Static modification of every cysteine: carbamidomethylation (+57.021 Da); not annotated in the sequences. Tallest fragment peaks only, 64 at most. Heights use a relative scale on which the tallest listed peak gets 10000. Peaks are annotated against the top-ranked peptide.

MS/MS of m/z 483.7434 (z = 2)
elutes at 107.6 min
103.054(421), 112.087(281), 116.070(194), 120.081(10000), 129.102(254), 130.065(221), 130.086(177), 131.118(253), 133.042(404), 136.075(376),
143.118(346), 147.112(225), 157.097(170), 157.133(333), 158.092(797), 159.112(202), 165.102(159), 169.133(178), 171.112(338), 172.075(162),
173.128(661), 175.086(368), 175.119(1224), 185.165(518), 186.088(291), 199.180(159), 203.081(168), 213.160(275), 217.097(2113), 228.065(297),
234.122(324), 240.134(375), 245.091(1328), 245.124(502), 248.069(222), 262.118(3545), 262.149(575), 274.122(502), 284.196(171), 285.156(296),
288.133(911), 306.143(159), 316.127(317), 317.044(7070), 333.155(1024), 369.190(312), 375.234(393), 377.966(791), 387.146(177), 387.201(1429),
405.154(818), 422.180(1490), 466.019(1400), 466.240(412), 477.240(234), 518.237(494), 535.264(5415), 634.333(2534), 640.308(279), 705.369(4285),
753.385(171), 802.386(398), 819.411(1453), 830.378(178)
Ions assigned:
175.119 → y1
262.149 → y2
375.234 → y3
535.264 → y4
634.333 → y5
705.369 → y6
819.411 → y7
262.118 → b2
333.155 → b3
158.092 → y1-17
245.124 → y2-17
518.237 → y4-17
802.386 → y7-17
245.091 → b2-17
316.127 → b3-17
234.122 → a2
143.118 → internal AV-28
171.112 → internal AV
186.088 → internal NA
274.122 → internal CL
285.156 → internal NAV
112.087 → imm R-17
120.081 → imm F
133.042 → imm C(cam)
Top hit: FNAVCLSR (prob. 0.55); alternatively FNAVLCSR (prob. 0.35)
The fragments do not clearly separate these candidates.

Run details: Organisms in this study: Mycobacterium tuberculosis and Homo sapiens. Proteomic survey of sputum and blood plasma from people with active tuberculosis, latent tuberculosis and healthy individuals, aiming to find biomarkers that distinguish infection outcomes. Experimental condition: extract: FASP tryptic digest. Peptides were produced with trypsin as the protease. Mass spectrometer: Q Exactive. Fragmentation method: HCD.